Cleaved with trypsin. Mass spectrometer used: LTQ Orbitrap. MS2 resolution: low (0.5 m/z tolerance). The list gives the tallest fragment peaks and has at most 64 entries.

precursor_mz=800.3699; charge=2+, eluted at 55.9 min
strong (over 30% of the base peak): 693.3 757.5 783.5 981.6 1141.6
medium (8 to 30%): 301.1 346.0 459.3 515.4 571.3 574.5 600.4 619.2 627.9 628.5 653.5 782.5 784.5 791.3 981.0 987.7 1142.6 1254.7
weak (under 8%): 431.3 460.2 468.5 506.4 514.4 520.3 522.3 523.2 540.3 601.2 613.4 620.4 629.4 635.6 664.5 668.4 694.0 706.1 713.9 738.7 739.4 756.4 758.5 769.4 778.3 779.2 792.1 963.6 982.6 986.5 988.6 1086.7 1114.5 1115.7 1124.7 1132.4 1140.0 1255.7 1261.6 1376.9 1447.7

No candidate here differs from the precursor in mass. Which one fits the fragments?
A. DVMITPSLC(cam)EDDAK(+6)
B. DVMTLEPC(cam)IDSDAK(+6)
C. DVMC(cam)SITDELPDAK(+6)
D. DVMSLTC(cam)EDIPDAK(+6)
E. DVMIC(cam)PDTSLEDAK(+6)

Select E (DVMIC(cam)PDTSLEDAK(+6)). Per candidate, the matched b and y ions number 11 for A, 8 for B, 9 for C, 8 for D and 16 for E.

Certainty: confident, 99%
Explained peaks:
  346.0 b3
  431.3 a4
  459.3 b4
  460.2 b4 M+1
  468.5 y4
  571.3 y10++
  619.2 b5
  620.4 b5 M+1
  627.9 y11++
  668.4 y6
  693.3 y12++
  769.4 y7
  791.3 prec-H2O++
  963.6 y9-H2O
  981.6 y9
  982.6 y9 M+1
  1114.5 b10-H2O
  1115.7 b10-H2O M+1
  1124.7 y10-NH3
  1132.4 b10
  1141.6 y10
  1142.6 y10 M+1
  1254.7 y11
  1255.7 y11 M+1
  1261.6 b11
  1447.7 b13